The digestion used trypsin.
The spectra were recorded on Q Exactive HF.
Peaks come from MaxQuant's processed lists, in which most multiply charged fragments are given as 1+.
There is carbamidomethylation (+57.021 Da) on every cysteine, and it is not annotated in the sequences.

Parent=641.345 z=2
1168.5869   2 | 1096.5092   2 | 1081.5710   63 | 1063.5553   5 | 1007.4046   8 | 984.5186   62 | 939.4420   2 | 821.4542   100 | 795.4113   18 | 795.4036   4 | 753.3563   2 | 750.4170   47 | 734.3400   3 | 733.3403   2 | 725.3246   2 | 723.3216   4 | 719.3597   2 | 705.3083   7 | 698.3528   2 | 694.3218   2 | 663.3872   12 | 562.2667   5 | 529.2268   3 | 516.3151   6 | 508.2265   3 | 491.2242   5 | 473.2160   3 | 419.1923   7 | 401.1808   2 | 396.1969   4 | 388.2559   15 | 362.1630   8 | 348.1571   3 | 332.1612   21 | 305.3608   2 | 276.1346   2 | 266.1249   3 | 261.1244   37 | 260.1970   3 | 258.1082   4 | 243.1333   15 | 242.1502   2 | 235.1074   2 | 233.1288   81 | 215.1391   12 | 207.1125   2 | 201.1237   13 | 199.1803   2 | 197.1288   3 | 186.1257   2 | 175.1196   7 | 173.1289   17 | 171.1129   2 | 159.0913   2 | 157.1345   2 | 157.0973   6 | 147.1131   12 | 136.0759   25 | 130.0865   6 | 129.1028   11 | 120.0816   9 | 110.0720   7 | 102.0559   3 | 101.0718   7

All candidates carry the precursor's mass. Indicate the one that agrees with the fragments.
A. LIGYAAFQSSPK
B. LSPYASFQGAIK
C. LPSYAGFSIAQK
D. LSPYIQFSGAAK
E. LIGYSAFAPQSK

B, namely LSPYASFQGAIK. Compare the matched b and y ions: 2 for A, 10 for B, 5 for C, 6 for D and 2 for E.

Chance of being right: 0.99
Identified fragments: 101.0718 [imm. Q], 120.0816 [imm. F], 129.1028 [y1-H2O], 130.0865 [y1-NH3], 136.0759 [imm. Y], 147.1131 [y1], 173.1289 [a2], 201.1237 [b2], 207.1125 [internal-YA-CO], 233.1288 [internal-PY-CO], 235.1074 [internal-YA], 242.1502 [internal-GAI], 260.1970 [y2], 261.1244 [internal-PY], 276.1346 [internal-FQ], 332.1612 [internal-PYA], 348.1571 [internal-SPY], 388.2559 [y4], 419.1923 [internal-SPYA], 516.3151 [y5], 663.3872 [y6], 694.3218 [internal-PYASFQ], 750.4170 [y7], 821.4542 [y8], 984.5186 [y9], 1063.5553 [y10-H2O], 1081.5710 [y10]